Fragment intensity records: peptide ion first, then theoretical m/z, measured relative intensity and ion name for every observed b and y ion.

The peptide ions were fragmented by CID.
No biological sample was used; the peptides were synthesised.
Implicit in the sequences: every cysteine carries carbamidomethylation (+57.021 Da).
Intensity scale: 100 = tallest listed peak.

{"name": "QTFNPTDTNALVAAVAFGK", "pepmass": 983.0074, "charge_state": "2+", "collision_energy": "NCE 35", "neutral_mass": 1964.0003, "mzs": [351.203, 377.182, 422.240, 438.271, 491.225, 521.308, 588.278, 592.345, 663.382, 689.325, 689.372, 737.899, 762.451, 794.920, 804.352, 868.454, 875.535, 905.400, 918.978, 946.572, 1019.443, 1060.615, 1090.480, 1161.663, 1203.564, 1276.690, 1302.632, 1373.670, 1377.737, 1444.707, 1474.790, 1543.775, 1588.833, 1614.812, 1735.901, 1761.881, 1818.902], "intensities": [9, 3, 34, 1, 16, 18, 1, 18, 52, 3, 3, 57, 27, 16, 10, 11, 21, 4, 5, 18, 3, 21, 3, 47, 4, 22, 11, 4, 12, 4, 100, 9, 15, 4, 6, 2, 1], "ion": ["y3", "b3", "y4", "y9(2+)", "b4", "y5", "b5", "y6", "y7", "b6", "y14(2+)", "y15(2+)", "y8", "y16(2+)", "b7", "y17(2+)", "y9", "b8", "y18(2+)", "y10", "b9", "y11", "b10", "y12", "b11", "y13", "b12", "b13", "y14", "b14", "y15", "b15", "y16", "b16", "y17", "b17", "b18"]}

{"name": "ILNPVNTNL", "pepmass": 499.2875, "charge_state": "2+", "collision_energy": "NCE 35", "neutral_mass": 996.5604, "mzs": [227.175, 246.145, 341.218, 347.193, 438.271, 461.235, 537.340, 560.304, 651.382, 657.357, 752.430, 771.400, 866.473, 884.484], "intensities": [35, 10, 93, 58, 5, 94, 100, 3, 79, 99, 20, 22, 75, 4], "ion": ["b2", "y2", "b3", "y3", "b4", "y4", "b5", "y5", "b6", "y6", "b7", "y7", "b8", "y8"]}

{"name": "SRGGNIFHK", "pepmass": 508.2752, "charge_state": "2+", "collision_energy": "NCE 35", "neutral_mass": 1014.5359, "mzs": [147.113, 244.140, 284.172, 293.159, 301.162, 358.183, 358.198, 366.693, 431.240, 435.222, 472.226, 544.324, 585.310, 658.367, 715.389, 732.379, 772.410, 869.438, 928.511], "intensities": [11, 8, 12, 1, 2, 4, 4, 6, 11, 92, 23, 4, 28, 4, 3, 100, 12, 74, 1], "ion": ["y1", "b2", "y2", "b6(2+)", "b3", "b4", "y6(2+)", "b7(2+)", "y3", "b8(2+)", "b5", "y4", "b6", "y5", "y6", "b7", "y7", "b8", "y8"]}

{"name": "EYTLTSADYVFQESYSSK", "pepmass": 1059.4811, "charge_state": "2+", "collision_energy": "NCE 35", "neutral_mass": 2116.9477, "mzs": [321.177, 394.161, 484.240, 507.245, 571.272, 608.293, 619.290, 695.325, 700.315, 712.322, 755.838, 766.362, 806.362, 828.373, 881.389, 913.428, 975.442, 1044.452, 1074.510, 1143.520, 1237.573, 1290.589, 1352.600, 1418.647, 1423.638, 1510.670, 1547.690, 1611.717, 1634.722, 1724.801, 1797.785, 1825.849, 1884.817, 1988.912], "intensities": [5, 3, 9, 10, 22, 27, 5, 3, 25, 3, 2, 5, 4, 35, 10, 11, 100, 13, 38, 17, 32, 6, 53, 5, 28, 39, 6, 27, 3, 4, 3, 1, 2, 1], "ion": ["y3", "b3", "y4", "b4", "y5", "b5", "y10(2+)", "b6", "y6", "y12(2+)", "y13(2+)", "b7", "y14(2+)", "y7", "b8", "y16(2+)", "y8", "b9", "y9", "b10", "y10", "b11", "y11", "b12", "y12", "y13", "b13", "y14", "b14", "y15", "b15", "y16", "b16", "y17"]}

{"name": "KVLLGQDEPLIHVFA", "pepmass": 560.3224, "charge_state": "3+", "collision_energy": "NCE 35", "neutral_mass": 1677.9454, "mzs": [171.131, 228.171, 237.123, 237.129, 256.184, 293.671, 320.213, 336.192, 341.255, 350.213, 377.727, 398.739, 442.248, 454.339, 463.261, 473.251, 490.774, 511.360, 547.316, 584.803, 586.335, 603.858, 613.314, 639.419, 669.856, 672.388, 699.419, 721.922, 726.398, 754.446, 775.932, 795.456, 796.472, 883.488, 925.514, 980.541, 1040.541, 1093.625, 1206.709], "intensities": [1, 1, 6, 6, 1, 1, 1, 2, 9, 1, 3, 60, 33, 16, 2, 9, 10, 4, 9, 1, 13, 5, 9, 7, 5, 14, 6, 95, 2, 7, 1, 100, 80, 37, 1, 1, 2, 1, 1], "ion": ["b3(2+)", "b2", "y2", "y4(2+)", "b5(2+)", "y5(2+)", "b6(2+)", "y3", "b3", "y6(2+)", "b7(2+)", "y7(2+)", "b8(2+)", "b4", "y8(2+)", "y4", "b9(2+)", "b5", "b10(2+)", "y10(2+)", "y5", "b11(2+)", "y11(2+)", "b6", "y12(2+)", "b12(2+)", "y6", "b13(2+)", "y13(2+)", "b7", "y14(2+)", "b14(2+)", "y7", "b8", "y8", "b9", "y9", "b10", "b11"]}

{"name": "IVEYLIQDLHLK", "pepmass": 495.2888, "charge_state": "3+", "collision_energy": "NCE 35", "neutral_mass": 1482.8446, "mzs": [147.113, 199.132, 213.160, 255.674, 260.197, 313.187, 342.202, 377.216, 397.256, 433.758, 490.300, 505.266, 510.340, 571.832, 612.835, 618.350, 625.367, 669.377, 685.888, 731.434, 753.425, 859.492, 866.509, 974.519, 979.594, 1087.603, 1142.657, 1224.662], "intensities": [1, 1, 32, 1, 2, 1, 4, 6, 3, 5, 1, 3, 3, 23, 2, 12, 10, 1, 100, 3, 18, 1, 5, 1, 2, 1, 1, 1], "ion": ["y1", "y3(2+)", "b2", "y4(2+)", "y2", "y5(2+)", "b3", "y6(2+)", "y3", "y7(2+)", "y8(2+)", "b4", "y4", "y9(2+)", "b10(2+)", "b5", "y5", "b11(2+)", "y11(2+)", "b6", "y6", "b7", "y7", "b8", "y8", "b9", "y9", "b10"]}

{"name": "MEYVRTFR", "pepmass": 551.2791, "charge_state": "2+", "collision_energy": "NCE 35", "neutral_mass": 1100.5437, "mzs": [175.119, 261.090, 290.172, 322.187, 339.706, 340.165, 390.689, 421.238, 423.235, 424.154, 464.223, 485.759, 523.222, 579.336, 678.405, 679.323, 780.371, 841.468, 927.439, 970.510], "intensities": [9, 15, 2, 4, 3, 1, 1, 100, 15, 12, 2, 7, 20, 2, 3, 8, 4, 3, 18, 1], "ion": ["y1", "b2", "y4(2+)", "y2", "y5(2+)", "b5(2+)", "b6(2+)", "y6(2+)", "y3", "b3", "b7(2+)", "y7(2+)", "b4", "y4", "y5", "b5", "b6", "y6", "b7", "y7"]}

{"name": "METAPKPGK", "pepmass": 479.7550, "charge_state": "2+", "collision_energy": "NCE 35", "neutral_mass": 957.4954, "mzs": [147.113, 204.134, 215.145, 261.090, 263.671, 299.190, 301.187, 349.713, 362.138, 378.191, 406.702, 414.235, 429.282, 433.175, 526.335, 530.228, 597.372, 658.323, 698.420, 755.376, 812.397, 827.462], "intensities": [1, 2, 2, 39, 3, 1, 20, 24, 17, 1, 2, 7, 4, 9, 84, 1, 28, 4, 100, 1, 3, 13], "ion": ["y1", "y2", "y4(2+)", "b2", "y5(2+)", "y6(2+)", "y3", "y7(2+)", "b3", "b7(2+)", "b8(2+)", "y8(2+)", "y4", "b4", "y5", "b5", "y6", "b6", "y7", "b7", "b8", "y8"]}

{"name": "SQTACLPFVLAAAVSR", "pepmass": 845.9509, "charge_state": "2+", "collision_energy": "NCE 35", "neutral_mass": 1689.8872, "mzs": [262.151, 317.146, 361.219, 388.183, 432.257, 467.279, 503.294, 548.213, 572.348, 574.331, 652.363, 661.297, 687.415, 687.882, 738.406, 758.350, 786.483, 802.435, 905.419, 933.552, 1004.487, 1030.604, 1117.571, 1143.688, 1188.608, 1259.645, 1303.719, 1330.682, 1374.756, 1429.751, 1475.804, 1516.783], "intensities": [2, 1, 3, 2, 5, 1, 6, 3, 1, 12, 2, 13, 12, 12, 8, 1, 4, 1, 1, 2, 5, 100, 5, 20, 4, 3, 20, 3, 9, 3, 7, 1], "ion": ["y2", "b3", "y3", "b4", "y4", "y9(2+)", "y5", "b5", "y11(2+)", "y6", "y12(2+)", "b6", "y7", "y13(2+)", "y14(2+)", "b7", "y8", "y15(2+)", "b8", "y9", "b9", "y10", "b10", "y11", "b11", "b12", "y12", "b13", "y13", "b14", "y14", "b15"]}

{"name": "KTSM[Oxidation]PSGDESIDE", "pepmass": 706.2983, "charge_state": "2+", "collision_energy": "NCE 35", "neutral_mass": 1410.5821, "mzs": [230.150, 263.087, 317.182, 353.165, 376.171, 463.203, 464.217, 475.200, 518.716, 561.270, 575.258, 592.246, 632.772, 648.302, 764.294, 820.351, 851.326, 948.379, 949.393, 1036.425, 1095.415, 1149.509, 1182.447, 1264.536, 1283.494], "intensities": [1, 33, 1, 1, 4, 6, 32, 1, 4, 9, 14, 6, 100, 10, 6, 9, 1, 43, 36, 19, 3, 87, 2, 8, 1], "ion": ["b2", "y2", "b3", "b7(2+)", "y3", "y4", "b4", "b9(2+)", "b10(2+)", "b5", "b11(2+)", "y5", "b12(2+)", "b6", "y7", "b8", "y8", "y9", "b9", "b10", "y10", "b11", "y11", "b12", "y12"]}

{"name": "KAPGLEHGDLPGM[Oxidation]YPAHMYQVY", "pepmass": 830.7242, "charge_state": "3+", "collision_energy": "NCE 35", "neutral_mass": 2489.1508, "mzs": [234.152, 281.150, 297.192, 354.214, 367.203, 395.714, 409.208, 453.227, 456.208, 467.298, 504.734, 509.769, 558.296, 572.271, 586.266, 586.807, 596.340, 660.324, 688.294, 703.312, 733.399, 741.856, 790.382, 790.421, 793.363, 840.371, 850.876, 879.387, 894.430, 905.448, 911.408, 947.916, 959.951, 1008.461, 1012.438, 1018.532, 1041.482, 1068.979, 1097.490, 1105.511, 1115.584, 1146.017, 1155.046, 1171.524, 1172.606, 1181.535, 1318.559, 1319.641, 1375.581, 1472.634, 1482.705, 1579.757, 1585.718, 1757.766, 1787.853], "intensities": [1, 5, 1, 1, 1, 1, 1, 3, 1, 1, 1, 10, 2, 2, 1, 3, 7, 9, 3, 3, 6, 22, 3, 3, 10, 1, 1, 1, 8, 7, 1, 3, 10, 10, 5, 20, 27, 1, 8, 100, 1, 47, 48, 4, 5, 14, 1, 1, 1, 3, 1, 1, 1, 1, 1], "ion": ["b5(2+)", "y2", "b3", "b4", "b7(2+)", "b8(2+)", "y3", "b9(2+)", "y7(2+)", "b5", "y8(2+)", "b10(2+)", "b11(2+)", "y4", "y9(2+)", "b12(2+)", "b6", "b13(2+)", "y11(2+)", "y5", "b7", "b14(2+)", "b15(2+)", "b8", "y13(2+)", "y6", "y14(2+)", "y15(2+)", "b17(2+)", "b9", "y7", "y16(2+)", "b18(2+)", "y8", "y17(2+)", "b10", "b19(2+)", "y18(2+)", "y19(2+)", "b20(2+)", "b11", "y20(2+)", "b21(2+)", "y9", "b12", "y21(2+)", "y10", "b13", "y11", "y12", "b14", "b15", "y13", "y15", "b17"]}

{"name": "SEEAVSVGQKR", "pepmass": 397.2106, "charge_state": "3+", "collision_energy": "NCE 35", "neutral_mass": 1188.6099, "mzs": [152.111, 175.119, 216.140, 217.082, 244.651, 294.185, 303.214, 337.701, 346.124, 387.235, 417.162, 422.754, 431.272, 487.275, 508.256, 516.230, 551.796, 587.362, 603.262, 674.394, 702.330, 773.463, 1015.505], "intensities": [1, 1, 1, 16, 1, 1, 1, 4, 2, 7, 1, 16, 1, 100, 1, 1, 3, 1, 1, 1, 1, 1, 1], "ion": ["y2(2+)", "y1", "y3(2+)", "b2", "y4(2+)", "y5(2+)", "y2", "y6(2+)", "b3", "y7(2+)", "b4", "y8(2+)", "y3", "y9(2+)", "b10(2+)", "b5", "y10(2+)", "y5", "b6", "y6", "b7", "y7", "b10"]}